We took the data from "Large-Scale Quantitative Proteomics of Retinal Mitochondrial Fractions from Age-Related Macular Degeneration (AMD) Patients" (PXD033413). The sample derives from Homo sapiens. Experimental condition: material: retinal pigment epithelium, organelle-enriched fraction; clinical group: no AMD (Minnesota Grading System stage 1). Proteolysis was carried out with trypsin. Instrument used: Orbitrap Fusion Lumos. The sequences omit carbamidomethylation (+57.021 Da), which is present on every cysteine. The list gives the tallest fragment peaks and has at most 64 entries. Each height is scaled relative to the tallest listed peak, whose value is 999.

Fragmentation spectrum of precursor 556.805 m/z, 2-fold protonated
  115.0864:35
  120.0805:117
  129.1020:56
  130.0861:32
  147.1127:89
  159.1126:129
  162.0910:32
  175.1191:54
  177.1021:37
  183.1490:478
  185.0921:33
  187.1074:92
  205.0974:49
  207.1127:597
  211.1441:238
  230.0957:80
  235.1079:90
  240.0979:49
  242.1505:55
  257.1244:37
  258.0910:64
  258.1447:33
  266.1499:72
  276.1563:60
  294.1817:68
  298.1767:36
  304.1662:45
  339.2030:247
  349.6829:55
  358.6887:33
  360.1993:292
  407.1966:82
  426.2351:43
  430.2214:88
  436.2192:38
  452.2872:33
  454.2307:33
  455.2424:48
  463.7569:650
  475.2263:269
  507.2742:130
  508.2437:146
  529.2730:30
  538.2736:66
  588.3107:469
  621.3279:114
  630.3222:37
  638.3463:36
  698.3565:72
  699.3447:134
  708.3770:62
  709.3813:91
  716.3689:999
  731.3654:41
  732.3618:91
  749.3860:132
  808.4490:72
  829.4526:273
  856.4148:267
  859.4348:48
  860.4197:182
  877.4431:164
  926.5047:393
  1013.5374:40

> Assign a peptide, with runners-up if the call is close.
VSPIQIDGAGR, confident

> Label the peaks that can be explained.
y7 716.37
y9++ 463.76
int. PI-CO 183.15
y6 588.31
y9 926.50
y4 360.20
y8 829.45
y5 475.23
int. PIQ 339.20
int. PI 211.14
y7-NH3 699.34
y10++ 507.27
a2 159.11
b2 187.11
y7-H2O 698.36
b3-H2O 266.15
y7-H2O++ 349.68
int. IQ 242.15
y1 175.12
y9-NH3++ 455.24
int. SPIQ 426.24
y10 1013.54
int. SPI 298.18
int. PIQI 452.29
y7++ 358.69
int. SP 185.09
Looks chimeric with: SFQQLTMEK/2 at m/z 556.28, with y1 147.11, b2 235.11, y2 276.16, y3 407.20, y4 508.24, y5 621.33, y6 749.39, y7 877.44